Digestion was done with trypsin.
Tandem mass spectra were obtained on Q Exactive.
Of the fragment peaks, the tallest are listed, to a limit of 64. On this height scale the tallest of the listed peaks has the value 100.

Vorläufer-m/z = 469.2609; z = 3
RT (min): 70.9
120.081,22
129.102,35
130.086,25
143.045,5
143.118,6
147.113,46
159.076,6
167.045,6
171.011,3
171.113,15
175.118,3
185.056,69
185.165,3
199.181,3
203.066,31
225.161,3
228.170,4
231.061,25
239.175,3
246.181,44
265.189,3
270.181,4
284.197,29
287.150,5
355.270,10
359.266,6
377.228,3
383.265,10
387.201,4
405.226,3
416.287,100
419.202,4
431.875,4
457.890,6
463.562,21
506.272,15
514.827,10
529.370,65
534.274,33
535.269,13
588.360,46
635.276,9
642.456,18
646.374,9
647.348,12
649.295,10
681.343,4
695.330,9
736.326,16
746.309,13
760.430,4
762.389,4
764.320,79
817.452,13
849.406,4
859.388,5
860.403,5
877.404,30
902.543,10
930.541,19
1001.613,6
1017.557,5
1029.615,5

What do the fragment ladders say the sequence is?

The neutral mass of the precursor (m/z 469.2609, 3+) is 1404.761 Da.

Here is the y series, read from the C-terminus and starting from water plus a proton (19.018):
y1 147.113: +128.095 = K
y2 246.181: +99.068 = V
y3 359.266: +113.085 = L/I
y4 416.287: +57.021 = G
y5 529.370: +113.083 = L/I
y6 642.456: +113.086 = L/I
What is left from the last y ion to MH+: 763.31 = an unassigned stretch

The b ions, taken from the N-terminus, build up from a proton (1.007):
b2 231.061: +230.054 = maybe D + D
b? 635.276: +404.215 = an unassigned stretch
b? 764.320: +129.044 = E
b? 877.404: +113.084 = L/I

Sequence with mass gaps: <230.054><404.215>ELLGLVK. Leu and Ile weigh the same, so both are written L.

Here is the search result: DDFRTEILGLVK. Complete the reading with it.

230.054 Da is DD, whose residues add up to 230.054.
404.215 Da is FRT, whose residues add up to 404.217.
Peptide mass: 1404.761 Da (calculated).

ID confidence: 0.99
Explained peaks:
mz,ion
416.287,y4
764.320,b6
529.370,y5
588.360,y10++
147.113,y1
246.181,y2
129.102,y1-H2O
534.274,internal-FRTE
203.066,a2
877.404,b7
284.197,internal-ILG
130.086,y1-NH3
231.061,b2
120.081,imm(F)
642.456,y6
736.326,a6
171.113,internal-LG
746.309,b6-H2O
535.269,internal-FRTE 13C
514.827,y9++
383.265,internal-LGLV
635.276,b5
143.118,internal-LG-CO
359.266,y3
860.403,b7-H2O 13C
859.388,b7-H2O
387.201,internal-RTE
849.406,a7
228.170,y2-H2O
270.181,internal-GLV
419.202,internal-DFR
405.226,internal-FRT
265.189,y5++